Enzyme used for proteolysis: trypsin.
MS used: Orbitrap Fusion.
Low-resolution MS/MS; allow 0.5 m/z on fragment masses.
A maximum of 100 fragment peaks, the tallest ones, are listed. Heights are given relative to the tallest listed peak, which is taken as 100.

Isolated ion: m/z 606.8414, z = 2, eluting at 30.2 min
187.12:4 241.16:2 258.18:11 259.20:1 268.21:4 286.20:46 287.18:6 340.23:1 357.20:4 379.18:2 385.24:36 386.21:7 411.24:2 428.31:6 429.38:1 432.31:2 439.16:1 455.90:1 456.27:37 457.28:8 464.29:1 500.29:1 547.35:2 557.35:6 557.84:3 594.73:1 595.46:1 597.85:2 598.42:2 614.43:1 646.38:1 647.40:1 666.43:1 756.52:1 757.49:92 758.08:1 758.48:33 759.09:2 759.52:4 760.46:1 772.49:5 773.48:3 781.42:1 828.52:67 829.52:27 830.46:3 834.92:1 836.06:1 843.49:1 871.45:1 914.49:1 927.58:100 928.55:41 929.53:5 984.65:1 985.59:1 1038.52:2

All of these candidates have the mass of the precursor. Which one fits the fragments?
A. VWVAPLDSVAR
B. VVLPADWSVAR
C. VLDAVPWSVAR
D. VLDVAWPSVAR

Option A. Looking at matched b and y ions, we get 14 for A, 5 for B, 6 for C and 5 for D.

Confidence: firm
Labelled peaks: 432.31: y4, 547.35: y5 +D, 757.49: y7 +PL, 828.52: y8 +A, 927.58: y9 +V, 557.35: y10++ +W, 286.20: b2 +VW, 385.24: b3 +V, 456.27: b4 +A, 268.21: b2-H2O, 258.18: a2, 357.20: a3, 428.31: a4, 386.21: b3 M+1, 457.28: b4 M+1, 829.52: y8 M+1, 928.55: y9 M+1